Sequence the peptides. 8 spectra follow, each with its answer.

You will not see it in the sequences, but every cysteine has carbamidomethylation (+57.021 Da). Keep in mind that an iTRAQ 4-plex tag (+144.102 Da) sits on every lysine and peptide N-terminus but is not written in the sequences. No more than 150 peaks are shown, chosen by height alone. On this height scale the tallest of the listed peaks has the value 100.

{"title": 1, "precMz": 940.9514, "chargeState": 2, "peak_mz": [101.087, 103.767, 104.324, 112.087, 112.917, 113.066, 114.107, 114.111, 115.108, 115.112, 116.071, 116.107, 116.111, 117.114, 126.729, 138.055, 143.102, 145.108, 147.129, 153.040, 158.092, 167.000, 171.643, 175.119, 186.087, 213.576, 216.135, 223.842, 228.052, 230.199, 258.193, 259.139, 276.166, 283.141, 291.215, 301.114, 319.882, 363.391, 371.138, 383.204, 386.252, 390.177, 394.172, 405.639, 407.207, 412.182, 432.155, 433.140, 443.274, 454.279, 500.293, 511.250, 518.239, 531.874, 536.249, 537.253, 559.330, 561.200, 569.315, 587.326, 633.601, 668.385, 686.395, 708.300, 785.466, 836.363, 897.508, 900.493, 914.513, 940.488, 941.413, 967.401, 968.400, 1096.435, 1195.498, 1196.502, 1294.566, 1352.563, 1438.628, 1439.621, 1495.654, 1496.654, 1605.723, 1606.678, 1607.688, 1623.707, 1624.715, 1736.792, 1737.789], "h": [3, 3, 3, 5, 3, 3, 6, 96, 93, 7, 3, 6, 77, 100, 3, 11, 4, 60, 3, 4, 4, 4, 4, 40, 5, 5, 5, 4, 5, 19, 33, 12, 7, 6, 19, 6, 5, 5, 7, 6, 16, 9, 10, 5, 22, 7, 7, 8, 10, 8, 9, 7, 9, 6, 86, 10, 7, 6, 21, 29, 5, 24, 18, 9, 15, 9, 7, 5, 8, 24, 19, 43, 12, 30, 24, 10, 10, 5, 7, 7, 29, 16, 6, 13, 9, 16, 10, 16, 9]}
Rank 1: IQGGSVVEMQGDEMTR
How sure: 99%
Ion assignments: 112.087: immonium R-NH3, 114.107: reporter, 114.111: reporter, 115.108: reporter, 115.112: reporter, 116.107: reporter, 116.111: reporter, 117.114: reporter, 145.108: whole tag, 158.092: y_1-NH3+, 175.119: y_1+, 186.087: int(QG), 230.199: a_1+, 258.193: b_1+, 259.139: y_2-NH3+, 276.166: y_2+, 301.114: int(QGD), 386.252: b_2+, 390.177: y_3-NH3+, 407.207: y_3+, 432.155: int(MQGD), 433.140: int(GDEM), 443.274: b_3+, 500.293: b_4+, 518.239: y_4-H2O+, 536.249: y_4+, 537.253: y_4+ 13C, 559.330: a_5+, 569.315: b_5-H2O+, 587.326: b_5+, 668.385: b_6-H2O+, 686.395: b_6+, 708.300: y_6+, 785.466: b_7+, 836.363: y_7+, 914.513: b_8+, 967.401: y_8+, 968.400: y_8+ 13C, 1096.435: y_9+, 1195.498: y_10+, 1196.502: y_10+ 13C, 1294.566: y_11+, 1438.628: y_13+, 1439.621: y_13+ 13C, 1495.654: y_14+, 1496.654: y_14+ 13C, 1605.723: b_14+, 1606.678: y_15-NH3+, 1607.688: y_15-NH3+ 13C, 1623.707: y_15+, 1624.715: y_15+ 13C

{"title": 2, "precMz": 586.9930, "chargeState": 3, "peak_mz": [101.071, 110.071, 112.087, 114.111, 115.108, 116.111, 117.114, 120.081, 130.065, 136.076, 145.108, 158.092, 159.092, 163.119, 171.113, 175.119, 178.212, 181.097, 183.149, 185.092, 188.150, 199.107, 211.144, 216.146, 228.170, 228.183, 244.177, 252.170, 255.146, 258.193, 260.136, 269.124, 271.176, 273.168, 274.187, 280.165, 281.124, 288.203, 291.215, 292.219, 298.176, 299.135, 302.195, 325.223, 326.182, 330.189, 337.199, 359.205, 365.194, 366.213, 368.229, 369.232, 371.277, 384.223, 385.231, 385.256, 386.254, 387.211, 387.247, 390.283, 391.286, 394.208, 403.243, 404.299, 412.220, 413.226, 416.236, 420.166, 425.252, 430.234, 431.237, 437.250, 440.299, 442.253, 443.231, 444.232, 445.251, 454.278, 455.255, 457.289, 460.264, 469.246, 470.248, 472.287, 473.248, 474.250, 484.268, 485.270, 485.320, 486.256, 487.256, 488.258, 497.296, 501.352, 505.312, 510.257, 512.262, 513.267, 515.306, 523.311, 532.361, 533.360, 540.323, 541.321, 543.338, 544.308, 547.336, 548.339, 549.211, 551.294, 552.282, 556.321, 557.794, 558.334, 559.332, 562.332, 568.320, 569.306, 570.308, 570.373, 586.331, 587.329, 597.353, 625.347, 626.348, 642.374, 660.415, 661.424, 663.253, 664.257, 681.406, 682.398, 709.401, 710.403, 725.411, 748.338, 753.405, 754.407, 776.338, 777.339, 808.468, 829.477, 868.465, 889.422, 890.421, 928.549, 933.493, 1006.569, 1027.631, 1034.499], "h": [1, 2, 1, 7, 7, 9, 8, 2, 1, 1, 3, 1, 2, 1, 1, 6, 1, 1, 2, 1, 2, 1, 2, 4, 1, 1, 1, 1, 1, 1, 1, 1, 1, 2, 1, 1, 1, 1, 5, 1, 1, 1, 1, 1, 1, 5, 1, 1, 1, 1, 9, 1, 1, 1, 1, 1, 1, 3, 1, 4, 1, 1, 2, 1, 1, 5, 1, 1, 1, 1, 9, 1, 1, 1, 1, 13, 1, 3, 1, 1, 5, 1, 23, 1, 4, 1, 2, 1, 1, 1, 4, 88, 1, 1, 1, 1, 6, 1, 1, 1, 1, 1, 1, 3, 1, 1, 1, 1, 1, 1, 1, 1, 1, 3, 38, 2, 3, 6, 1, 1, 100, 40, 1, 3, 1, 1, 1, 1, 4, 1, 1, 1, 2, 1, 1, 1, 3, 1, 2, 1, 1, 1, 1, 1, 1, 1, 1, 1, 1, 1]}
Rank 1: GYFIQPTVFGDVK
How sure: 90%
Ion assignments: 101.071: immonium Q, 114.111: reporter, 115.108: reporter, 116.111: reporter, 117.114: reporter, 120.081: immonium F, 136.076: immonium Y, 145.108: whole tag, 274.187: y_1-NH3+, 291.215: y_1+, 292.219: y_1+ 13C, 337.199: a_2+, 365.194: b_2+, 390.283: y_2+, 391.286: y_2+ 13C, 484.268: a_3+, 485.270: a_3+ 13C, 505.312: y_3+, 512.262: b_3+, 513.267: b_3+ 13C, 562.332: y_4+, 597.353: a_4+, 625.347: b_4+, 626.348: b_4+ 13C, 709.401: y_5+, 710.403: y_5+ 13C, 725.411: a_5+, 753.405: b_5+, 754.407: b_5+ 13C, 808.468: y_6+, 933.493: b_7-H2O+, 1006.569: y_8+

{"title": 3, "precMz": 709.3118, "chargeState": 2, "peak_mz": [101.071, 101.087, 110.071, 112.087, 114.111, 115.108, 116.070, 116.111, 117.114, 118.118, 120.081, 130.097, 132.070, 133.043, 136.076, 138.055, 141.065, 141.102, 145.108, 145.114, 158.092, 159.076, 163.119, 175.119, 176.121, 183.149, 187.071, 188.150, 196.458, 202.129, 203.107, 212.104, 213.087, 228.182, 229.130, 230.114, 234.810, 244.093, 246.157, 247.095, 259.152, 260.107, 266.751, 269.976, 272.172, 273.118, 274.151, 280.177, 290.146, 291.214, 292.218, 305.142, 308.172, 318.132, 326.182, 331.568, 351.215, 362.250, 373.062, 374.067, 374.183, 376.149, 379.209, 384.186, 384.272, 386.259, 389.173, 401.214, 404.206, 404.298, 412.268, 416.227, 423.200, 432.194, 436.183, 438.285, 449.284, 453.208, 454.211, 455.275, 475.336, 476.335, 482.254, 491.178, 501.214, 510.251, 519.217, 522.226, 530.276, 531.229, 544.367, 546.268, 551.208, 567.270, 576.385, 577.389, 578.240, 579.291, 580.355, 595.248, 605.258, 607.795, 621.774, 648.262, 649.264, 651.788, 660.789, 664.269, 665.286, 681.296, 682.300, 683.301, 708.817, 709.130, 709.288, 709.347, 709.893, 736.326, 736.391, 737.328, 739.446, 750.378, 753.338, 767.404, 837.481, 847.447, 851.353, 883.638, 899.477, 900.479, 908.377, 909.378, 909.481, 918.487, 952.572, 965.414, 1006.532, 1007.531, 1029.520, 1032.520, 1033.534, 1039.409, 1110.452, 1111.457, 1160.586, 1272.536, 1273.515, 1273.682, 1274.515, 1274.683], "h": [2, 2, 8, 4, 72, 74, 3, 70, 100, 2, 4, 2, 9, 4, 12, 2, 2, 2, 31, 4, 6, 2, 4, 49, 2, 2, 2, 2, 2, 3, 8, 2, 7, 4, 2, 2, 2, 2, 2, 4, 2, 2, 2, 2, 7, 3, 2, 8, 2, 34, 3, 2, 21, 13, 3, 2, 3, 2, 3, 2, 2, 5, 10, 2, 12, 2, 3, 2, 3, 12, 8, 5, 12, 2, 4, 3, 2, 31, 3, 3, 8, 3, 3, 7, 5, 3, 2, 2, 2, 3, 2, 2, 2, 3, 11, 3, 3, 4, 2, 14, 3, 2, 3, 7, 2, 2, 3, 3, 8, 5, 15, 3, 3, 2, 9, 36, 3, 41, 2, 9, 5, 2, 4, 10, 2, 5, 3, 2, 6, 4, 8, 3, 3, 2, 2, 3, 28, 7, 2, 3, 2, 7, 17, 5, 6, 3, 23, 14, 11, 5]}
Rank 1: YAMGDAPDYDR
How sure: 99%
Ion assignments: 112.087: immonium R-NH3, 114.111: reporter, 115.108: reporter, 116.111: reporter, 117.114: reporter, 118.118: reporter 13C, 136.076: immonium Y, 145.108: whole tag, 158.092: y_1-NH3+, 175.119: y_1+, 176.121: y_1+ 13C, 244.093: int(GDA), 260.107: int(AMG), 273.118: y_2-NH3+, 280.177: a_1+, 290.146: y_2+, 308.172: b_1+, 351.215: a_2+, 376.149: int(PDY), 379.209: b_2+, 436.183: y_3-NH3+, 453.208: y_3+, 454.211: y_3+ 13C, 482.254: a_3+, 491.178: int(PDYD), 510.251: b_3+, 551.208: y_4-NH3+, 567.270: b_4+, 648.262: y_5-NH3+, 649.264: y_5-NH3+ 13C, 665.286: y_5+, 682.300: b_5+, 683.301: b_5+ 13C, 736.326: y_6+, 737.328: y_6+ 13C, 753.338: b_6+, 851.353: y_7+, 908.377: y_8+, 909.378: y_8+ 13C, 965.414: b_8+, 1039.409: y_9+, 1110.452: y_10+, 1111.457: y_10+ 13C

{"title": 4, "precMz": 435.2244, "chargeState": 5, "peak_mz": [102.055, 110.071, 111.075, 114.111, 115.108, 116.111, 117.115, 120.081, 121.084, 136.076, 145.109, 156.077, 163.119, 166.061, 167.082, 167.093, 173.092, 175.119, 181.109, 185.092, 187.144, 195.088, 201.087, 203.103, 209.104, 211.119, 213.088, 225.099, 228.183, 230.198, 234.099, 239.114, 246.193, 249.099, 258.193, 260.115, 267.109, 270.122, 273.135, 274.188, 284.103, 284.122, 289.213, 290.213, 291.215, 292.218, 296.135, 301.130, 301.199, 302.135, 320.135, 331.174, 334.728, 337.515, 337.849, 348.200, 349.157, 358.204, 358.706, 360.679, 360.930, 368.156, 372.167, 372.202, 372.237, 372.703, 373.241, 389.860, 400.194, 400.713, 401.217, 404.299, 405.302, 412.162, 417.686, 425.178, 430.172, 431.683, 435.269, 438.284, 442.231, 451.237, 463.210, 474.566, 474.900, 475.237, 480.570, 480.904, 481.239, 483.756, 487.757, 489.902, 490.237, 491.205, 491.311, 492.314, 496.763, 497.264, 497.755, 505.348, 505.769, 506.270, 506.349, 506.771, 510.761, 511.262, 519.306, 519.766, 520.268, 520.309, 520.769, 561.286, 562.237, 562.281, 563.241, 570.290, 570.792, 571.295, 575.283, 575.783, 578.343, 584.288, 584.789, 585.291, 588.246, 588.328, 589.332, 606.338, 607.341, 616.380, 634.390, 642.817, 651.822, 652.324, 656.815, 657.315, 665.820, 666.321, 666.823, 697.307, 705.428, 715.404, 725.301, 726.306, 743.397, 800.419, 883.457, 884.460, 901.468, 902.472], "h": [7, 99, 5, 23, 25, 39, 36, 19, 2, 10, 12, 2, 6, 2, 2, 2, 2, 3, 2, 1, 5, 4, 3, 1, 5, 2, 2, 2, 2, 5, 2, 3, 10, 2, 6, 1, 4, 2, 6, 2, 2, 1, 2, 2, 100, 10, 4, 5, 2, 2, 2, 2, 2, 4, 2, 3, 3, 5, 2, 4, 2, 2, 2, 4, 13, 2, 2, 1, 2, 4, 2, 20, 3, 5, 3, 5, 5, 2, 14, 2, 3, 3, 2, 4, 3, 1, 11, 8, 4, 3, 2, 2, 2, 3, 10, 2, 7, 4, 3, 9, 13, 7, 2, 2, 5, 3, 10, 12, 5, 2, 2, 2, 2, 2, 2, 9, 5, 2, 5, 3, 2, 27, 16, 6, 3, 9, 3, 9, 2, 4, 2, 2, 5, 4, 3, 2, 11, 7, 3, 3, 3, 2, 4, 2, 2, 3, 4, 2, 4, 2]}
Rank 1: LNFSHGTHEYHAETIK
How sure: 90%
Ion assignments: 102.055: immonium E, 110.071: immonium H, 111.075: immonium H 13C, 114.111: reporter, 115.108: reporter, 116.111: reporter, 117.115: reporter, 120.081: immonium F, 121.084: immonium F 13C, 136.076: immonium Y, 145.109: whole tag, 167.093: int(HG-CO), 173.092: int(AE-CO), 181.109: int(HA-CO), 195.088: int(HG), 201.087: int(AE), 209.104: int(HA), 211.119: int(TH-CO), 225.099: int(SH), 230.198: a_1+, 239.114: int(TH), 249.099: int(HE-H2O), 258.193: b_1+, 267.109: int(HE), 273.135: int(YH-CO), 274.188: y_1-NH3+, 284.122: int(AET-H2O), 291.215: y_1+, 292.218: y_1+ 13C, 296.135: int(HGT), 301.130: int(YH), 302.135: int(AET), 368.156: int(THE), 372.167: int(FSH), 372.202: b_5++, 372.237: b_2+, 372.703: b_5++ 13C, 373.241: b_2+ 13C, 389.860: b_9+++, 400.713: b_6++, 401.217: b_6++ 13C, 404.299: y_2+, 405.302: y_2+ 13C, 412.162: int(HEY-H2O), 425.178: int(GTHE), 430.172: int(HEY), 442.231: b_7-H2O++, 451.237: b_7++, 489.902: b_11+++, 490.237: b_11+++ 13C, 491.311: a_3+, 492.314: a_3+ 13C, 505.348: y_3+, 506.349: y_3+ 13C, 510.761: b_8-H2O++, 511.262: b_8-H2O++ 13C, 519.306: b_3+, 519.766: b_8++, 520.268: b_8++ 13C, 520.309: b_3+ 13C, 520.769: b_8++ 13C2, 575.283: b_9-H2O++, 575.783: b_9-H2O++ 13C, 578.343: a_4+, 584.288: b_9++, 584.789: b_9++ 13C, 585.291: b_9++ 13C2, 588.328: b_4-H2O+, 589.332: b_4-H2O+ 13C, 606.338: b_4+, 607.341: b_4+ 13C, 616.380: y_4-H2O+, 634.390: y_4+, 656.815: b_10-H2O++, 657.315: b_10-H2O++ 13C, 665.820: b_10++, 666.321: b_10++ 13C, 666.823: b_10++ 13C2, 705.428: y_5+, 715.404: a_5+, 743.397: b_5+, 800.419: b_6+, 883.457: b_7-H2O+, 884.460: b_7-H2O+ 13C, 901.468: b_7+, 902.472: b_7+ 13C

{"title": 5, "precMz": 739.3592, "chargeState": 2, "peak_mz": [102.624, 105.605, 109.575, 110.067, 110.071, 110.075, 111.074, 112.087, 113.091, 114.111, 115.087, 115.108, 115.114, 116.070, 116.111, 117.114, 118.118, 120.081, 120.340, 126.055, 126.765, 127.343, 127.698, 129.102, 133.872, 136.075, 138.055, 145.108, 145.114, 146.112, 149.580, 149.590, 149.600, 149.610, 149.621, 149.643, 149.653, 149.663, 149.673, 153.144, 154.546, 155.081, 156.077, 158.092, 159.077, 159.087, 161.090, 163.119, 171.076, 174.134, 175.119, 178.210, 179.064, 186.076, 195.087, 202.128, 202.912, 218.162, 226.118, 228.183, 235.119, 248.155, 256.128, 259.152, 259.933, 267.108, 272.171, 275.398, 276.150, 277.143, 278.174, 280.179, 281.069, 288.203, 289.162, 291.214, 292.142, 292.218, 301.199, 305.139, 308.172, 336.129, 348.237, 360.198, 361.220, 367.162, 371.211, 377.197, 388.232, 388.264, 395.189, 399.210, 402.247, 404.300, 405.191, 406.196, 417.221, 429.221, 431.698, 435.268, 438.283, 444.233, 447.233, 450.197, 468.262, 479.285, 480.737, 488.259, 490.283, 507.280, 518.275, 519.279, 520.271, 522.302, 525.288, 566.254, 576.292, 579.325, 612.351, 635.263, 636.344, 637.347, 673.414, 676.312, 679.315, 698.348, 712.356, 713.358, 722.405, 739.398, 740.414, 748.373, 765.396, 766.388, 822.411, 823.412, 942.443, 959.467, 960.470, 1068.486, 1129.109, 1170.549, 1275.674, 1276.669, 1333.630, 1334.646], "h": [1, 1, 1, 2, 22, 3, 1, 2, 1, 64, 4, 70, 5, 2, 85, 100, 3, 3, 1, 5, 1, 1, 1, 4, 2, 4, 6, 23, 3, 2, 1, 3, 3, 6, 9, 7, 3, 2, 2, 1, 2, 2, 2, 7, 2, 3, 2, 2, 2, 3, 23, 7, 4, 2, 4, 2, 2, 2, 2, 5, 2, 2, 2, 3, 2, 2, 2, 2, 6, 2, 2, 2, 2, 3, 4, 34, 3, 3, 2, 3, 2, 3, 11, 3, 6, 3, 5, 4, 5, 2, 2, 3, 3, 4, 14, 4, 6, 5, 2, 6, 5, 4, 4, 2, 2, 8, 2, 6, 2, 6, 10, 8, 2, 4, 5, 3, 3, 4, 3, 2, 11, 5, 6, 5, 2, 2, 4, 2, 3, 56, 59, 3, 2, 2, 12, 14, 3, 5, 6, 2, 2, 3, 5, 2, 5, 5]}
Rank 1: YIDTEHGGSQAR
How sure: 90%
Ion assignments: 110.071: immonium H, 111.074: immonium H 13C, 112.087: immonium R-NH3, 114.111: reporter, 115.108: reporter, 115.114: reporter, 116.111: reporter, 117.114: reporter, 118.118: reporter 13C, 136.075: immonium Y, 158.092: y_1-NH3+, 175.119: y_1+, 280.179: a_1+, 308.172: b_1+, 444.233: y_4-NH3+, 480.737: b_7++, 518.275: y_5+, 712.356: y_7+, 713.358: y_7+ 13C, 748.373: b_5-H2O+, 766.388: b_5+, 942.443: y_9+, 960.470: b_7+, 1170.549: y_11+

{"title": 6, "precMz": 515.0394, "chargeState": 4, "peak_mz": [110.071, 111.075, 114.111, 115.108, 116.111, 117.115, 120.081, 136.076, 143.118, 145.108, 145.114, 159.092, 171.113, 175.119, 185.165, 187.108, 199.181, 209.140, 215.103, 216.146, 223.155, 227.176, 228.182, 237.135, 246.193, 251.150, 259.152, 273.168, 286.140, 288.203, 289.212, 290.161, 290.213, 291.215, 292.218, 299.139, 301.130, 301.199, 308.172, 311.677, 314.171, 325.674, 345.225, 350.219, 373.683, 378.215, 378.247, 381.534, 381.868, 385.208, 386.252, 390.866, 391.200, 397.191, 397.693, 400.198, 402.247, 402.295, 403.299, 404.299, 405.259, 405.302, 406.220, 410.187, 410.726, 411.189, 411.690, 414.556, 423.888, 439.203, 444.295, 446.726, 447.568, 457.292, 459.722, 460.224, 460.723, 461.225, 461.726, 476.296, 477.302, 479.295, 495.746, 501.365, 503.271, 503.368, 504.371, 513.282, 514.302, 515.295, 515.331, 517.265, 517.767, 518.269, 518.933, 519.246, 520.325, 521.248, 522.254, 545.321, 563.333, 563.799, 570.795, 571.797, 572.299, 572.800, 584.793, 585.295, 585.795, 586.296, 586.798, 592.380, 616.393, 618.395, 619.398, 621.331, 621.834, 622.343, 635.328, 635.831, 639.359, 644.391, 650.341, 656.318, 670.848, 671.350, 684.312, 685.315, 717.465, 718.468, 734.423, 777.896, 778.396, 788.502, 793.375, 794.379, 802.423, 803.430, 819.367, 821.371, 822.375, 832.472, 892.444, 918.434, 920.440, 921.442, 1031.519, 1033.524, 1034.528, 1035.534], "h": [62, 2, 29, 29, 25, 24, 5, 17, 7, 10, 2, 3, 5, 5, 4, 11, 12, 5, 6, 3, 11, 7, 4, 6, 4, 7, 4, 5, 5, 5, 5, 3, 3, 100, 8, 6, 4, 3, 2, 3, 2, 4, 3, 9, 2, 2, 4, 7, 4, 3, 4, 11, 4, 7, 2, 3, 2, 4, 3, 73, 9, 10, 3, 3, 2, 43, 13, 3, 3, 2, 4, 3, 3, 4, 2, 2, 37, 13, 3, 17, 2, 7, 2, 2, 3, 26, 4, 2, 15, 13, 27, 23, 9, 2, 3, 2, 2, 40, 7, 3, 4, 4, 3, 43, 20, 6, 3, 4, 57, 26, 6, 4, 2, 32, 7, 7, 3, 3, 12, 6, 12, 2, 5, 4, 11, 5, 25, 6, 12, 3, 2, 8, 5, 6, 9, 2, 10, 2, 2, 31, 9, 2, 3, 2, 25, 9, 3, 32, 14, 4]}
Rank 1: NFDYHVLHVAVDVIK
How sure: 99%
Ion assignments: 110.071: immonium H, 111.075: immonium H 13C, 114.111: reporter, 115.108: reporter, 116.111: reporter, 117.115: reporter, 120.081: immonium F, 136.076: immonium Y, 143.118: int(VA-CO), 145.108: whole tag, 171.113: int(VA), 187.108: int(VD-CO), 209.140: int(HV-CO), 215.103: int(VD), 223.155: int(LH-CO), 237.135: int(HV), 251.150: int(LH), 259.152: b_1+, 286.140: int(AVD), 291.215: y_1+, 292.218: y_1+ 13C, 301.130: int(YH), 308.172: int(HVA), 314.171: int(VDV), 350.219: int(HVL), 385.208: int(VAVD), 390.866: b_8+++, 391.200: b_8+++ 13C, 400.198: int(YHV), 404.299: y_2+, 405.302: y_2+ 13C, 406.220: b_2+, 411.189: b_5++, 411.690: b_5++ 13C, 423.888: b_9+++, 447.568: b_10+++, 460.723: b_6++, 461.225: b_6++ 13C, 461.726: b_6++ 13C2, 503.368: y_3+, 504.371: y_3+ 13C, 513.282: int(YHVL), 517.265: b_7++, 517.767: b_7++ 13C, 518.269: b_7++ 13C2, 518.933: b_12+++, 521.248: b_3+, 522.254: b_3+ 13C, 585.795: b_8++, 586.296: b_8++ 13C, 586.798: b_8++ 13C2, 618.395: y_4+, 619.398: y_4+ 13C, 635.328: b_9++, 635.831: b_9++ 13C, 656.318: a_4+, 670.848: b_10++, 671.350: b_10++ 13C, 684.312: b_4+, 685.315: b_4+ 13C, 717.465: y_5+, 718.468: y_5+ 13C, 777.896: b_12++, 778.396: b_12++ 13C, 788.502: y_6+, 793.375: a_5+, 794.379: a_5+ 13C, 821.371: b_5+, 822.375: b_5+ 13C, 892.444: a_6+, 920.440: b_6+, 921.442: b_6+ 13C, 1033.524: b_7+, 1034.528: b_7+ 13C, 1035.534: b_7+ 13C2

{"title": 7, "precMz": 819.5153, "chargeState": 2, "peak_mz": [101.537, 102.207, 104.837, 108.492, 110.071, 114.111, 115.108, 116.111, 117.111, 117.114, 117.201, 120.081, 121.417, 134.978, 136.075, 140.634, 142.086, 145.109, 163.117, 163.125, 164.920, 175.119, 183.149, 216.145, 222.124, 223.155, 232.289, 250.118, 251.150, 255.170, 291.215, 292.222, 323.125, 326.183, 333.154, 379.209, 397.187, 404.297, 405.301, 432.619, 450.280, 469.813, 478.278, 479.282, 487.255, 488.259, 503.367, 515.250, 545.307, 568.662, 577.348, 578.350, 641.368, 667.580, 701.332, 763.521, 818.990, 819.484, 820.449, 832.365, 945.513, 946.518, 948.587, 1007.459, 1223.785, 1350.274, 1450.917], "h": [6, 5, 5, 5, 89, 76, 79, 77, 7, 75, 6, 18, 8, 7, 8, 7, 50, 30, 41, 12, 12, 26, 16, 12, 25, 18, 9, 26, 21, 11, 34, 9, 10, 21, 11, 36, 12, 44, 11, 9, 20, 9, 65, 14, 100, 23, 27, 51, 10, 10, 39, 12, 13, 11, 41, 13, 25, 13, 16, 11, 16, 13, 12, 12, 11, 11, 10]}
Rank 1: AYVVLGQFLVLK
How sure: 99%
Ion assignments: 114.111: reporter, 115.108: reporter, 116.111: reporter, 117.111: reporter, 117.114: reporter, 120.081: immonium F, 136.075: immonium Y, 145.109: whole tag, 216.145: b_1+, 291.215: y_1+, 333.154: int(GQF), 379.209: b_2+, 404.297: y_2+, 405.301: y_2+ 13C, 450.280: a_3+, 478.278: b_3+, 479.282: b_3+ 13C, 503.367: y_3+, 577.348: b_4+, 578.350: b_4+ 13C, 763.521: y_5+, 948.587: y_7+

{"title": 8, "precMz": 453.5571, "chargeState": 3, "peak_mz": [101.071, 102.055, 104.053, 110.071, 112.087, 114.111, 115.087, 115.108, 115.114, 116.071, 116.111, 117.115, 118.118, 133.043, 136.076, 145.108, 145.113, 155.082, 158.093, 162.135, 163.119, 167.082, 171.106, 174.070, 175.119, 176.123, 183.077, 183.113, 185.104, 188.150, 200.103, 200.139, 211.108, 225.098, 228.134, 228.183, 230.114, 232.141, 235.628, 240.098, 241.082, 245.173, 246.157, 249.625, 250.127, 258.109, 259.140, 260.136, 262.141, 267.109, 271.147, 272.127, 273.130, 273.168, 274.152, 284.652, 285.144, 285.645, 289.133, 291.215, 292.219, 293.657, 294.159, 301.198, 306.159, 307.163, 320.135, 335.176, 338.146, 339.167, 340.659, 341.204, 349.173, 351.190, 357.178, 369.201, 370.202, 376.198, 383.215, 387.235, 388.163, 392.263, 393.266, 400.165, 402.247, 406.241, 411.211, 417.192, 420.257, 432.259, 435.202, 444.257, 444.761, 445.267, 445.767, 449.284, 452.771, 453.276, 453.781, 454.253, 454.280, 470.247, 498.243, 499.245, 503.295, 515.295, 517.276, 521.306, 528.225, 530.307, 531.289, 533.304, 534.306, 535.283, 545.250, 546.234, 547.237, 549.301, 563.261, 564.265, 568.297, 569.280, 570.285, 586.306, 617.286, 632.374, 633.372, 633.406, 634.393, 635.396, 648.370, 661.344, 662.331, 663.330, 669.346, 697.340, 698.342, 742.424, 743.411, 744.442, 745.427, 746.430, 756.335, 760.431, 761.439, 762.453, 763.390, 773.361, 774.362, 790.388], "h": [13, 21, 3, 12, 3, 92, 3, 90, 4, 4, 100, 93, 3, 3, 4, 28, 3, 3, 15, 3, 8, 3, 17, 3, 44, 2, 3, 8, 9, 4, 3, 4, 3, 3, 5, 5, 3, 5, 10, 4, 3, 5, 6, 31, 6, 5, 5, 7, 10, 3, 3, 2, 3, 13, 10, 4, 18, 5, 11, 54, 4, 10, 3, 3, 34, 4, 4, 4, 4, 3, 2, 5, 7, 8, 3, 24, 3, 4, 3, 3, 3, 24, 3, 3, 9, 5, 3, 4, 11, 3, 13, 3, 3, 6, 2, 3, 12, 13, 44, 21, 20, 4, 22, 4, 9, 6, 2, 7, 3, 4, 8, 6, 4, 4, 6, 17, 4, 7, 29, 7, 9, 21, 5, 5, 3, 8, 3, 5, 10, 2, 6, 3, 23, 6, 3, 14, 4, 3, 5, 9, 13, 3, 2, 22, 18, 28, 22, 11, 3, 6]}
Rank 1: SHEAQVQEMR
How sure: 99%
Ion assignments: 101.071: immonium Q, 102.055: immonium E, 104.053: immonium M, 110.071: immonium H, 112.087: immonium R-NH3, 114.111: reporter, 115.108: reporter, 115.114: reporter, 116.111: reporter, 117.115: reporter, 118.118: reporter 13C, 145.108: whole tag, 158.093: y_1-NH3+, 175.119: y_1+, 176.123: y_1+ 13C, 185.104: b_2++, 200.103: int(AQ), 200.139: int(QV-CO), 228.134: int(QV), 230.114: int(QE-CO), 232.141: b_1+, 240.098: int(QE-H2O), 249.625: b_3++, 250.127: b_3++ 13C, 258.109: int(QE), 267.109: int(HE), 273.130: y_4-H2O++, 285.144: b_4++, 285.645: b_4++ 13C, 289.133: y_2-NH3+, 306.159: y_2+, 307.163: y_2+ 13C, 320.135: int(HEA-H2O), 338.146: int(HEA), 339.167: int(VQE-H2O), 340.659: b_5-NH3++, 341.204: a_2+, 349.173: b_5++, 351.190: b_2-H2O+, 357.178: int(VQE), 369.201: b_2+, 370.202: b_2+ 13C, 417.192: y_3-H2O+, 435.202: y_3+, 470.247: a_3+, 498.243: b_3+, 499.245: b_3+ 13C, 545.250: y_4-H2O+, 546.234: y_4-NH3+, 547.237: y_4-NH3+ 13C, 563.261: y_4+, 564.265: y_4+ 13C, 569.280: b_4+, 570.285: b_4+ 13C, 662.331: y_5+, 663.330: y_5+ 13C, 669.346: a_5+, 697.340: b_5+, 698.342: b_5+ 13C, 773.361: y_6-NH3+, 774.362: y_6-NH3+ 13C, 790.388: y_6+

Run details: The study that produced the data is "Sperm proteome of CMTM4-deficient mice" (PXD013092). Derived from Mus musculus. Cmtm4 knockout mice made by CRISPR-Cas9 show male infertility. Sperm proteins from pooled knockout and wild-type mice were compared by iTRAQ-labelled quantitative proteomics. Pooled sperm proteins reduced with DTT, alkylated with iodoacetamide, trypsin digested overnight, iTRAQ labelled; analysed on a Q Exactive. Cleaved with trypsin. These spectra were measured on Q Exactive.